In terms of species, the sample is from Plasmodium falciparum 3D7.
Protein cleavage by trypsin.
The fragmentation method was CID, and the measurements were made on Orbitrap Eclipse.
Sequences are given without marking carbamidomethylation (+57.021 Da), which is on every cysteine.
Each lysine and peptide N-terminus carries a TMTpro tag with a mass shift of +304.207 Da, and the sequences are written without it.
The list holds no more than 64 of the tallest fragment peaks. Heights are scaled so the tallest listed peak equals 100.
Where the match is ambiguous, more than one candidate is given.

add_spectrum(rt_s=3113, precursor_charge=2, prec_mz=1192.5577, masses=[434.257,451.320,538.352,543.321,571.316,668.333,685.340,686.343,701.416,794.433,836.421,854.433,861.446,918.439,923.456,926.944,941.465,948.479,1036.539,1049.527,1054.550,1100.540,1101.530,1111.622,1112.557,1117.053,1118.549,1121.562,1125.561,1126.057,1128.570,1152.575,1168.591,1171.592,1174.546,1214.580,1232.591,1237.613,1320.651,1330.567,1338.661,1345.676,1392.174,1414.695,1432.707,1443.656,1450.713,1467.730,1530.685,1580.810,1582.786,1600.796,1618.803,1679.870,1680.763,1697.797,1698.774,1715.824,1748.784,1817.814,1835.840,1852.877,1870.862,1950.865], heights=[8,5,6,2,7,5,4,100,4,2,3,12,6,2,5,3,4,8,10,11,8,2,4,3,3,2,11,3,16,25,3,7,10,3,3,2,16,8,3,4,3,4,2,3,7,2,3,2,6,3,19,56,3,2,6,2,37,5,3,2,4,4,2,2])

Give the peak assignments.
y1 +K 451.320
y2 +S 538.352
y3 +Y 701.416
y4 +C 861.446
y5 +S 948.479
y6 +T 1049.527
y8 +NS[Phospho] 1330.567
y9 +I 1443.656
y10 +S 1530.685
y12 +PA 1698.774
y14 +HD 1950.865
b1 +E 434.257
b2 +H 571.316
b3 +D 686.343
b5 +PA 854.433
b6 +S 941.465
b7 +I 1054.550
b8 +N 1168.591
y7-H3PO4 1118.549
y8-H3PO4 1232.591
y9-H3PO4 1345.676
y10-H3PO4 1432.707
y12-H3PO4 1600.796
y12-H2O 1680.763
y13-H3PO4 1715.824
y14-H3PO4 1852.877
y14-H3PO4^2 926.944
b3-H2O 668.333
b5-H2O 836.421
b6-H2O 923.456
b7-H2O 1036.539
b9-H3PO4 1237.613
b10-H3PO4 1338.661
b13-H3PO4 1748.784
a2 543.321

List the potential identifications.
EHDPASINS[Phospho]TSCYSK
ID confidence: very high

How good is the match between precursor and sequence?
With a calculated m/z of 1192.5579, the error comes to -0.2 ppm.

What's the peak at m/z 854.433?
The peak at m/z 854.433 is the ion b5, which here means the first 5 residues (EHDPA), charge 1+.

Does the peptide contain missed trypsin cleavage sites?
No, none.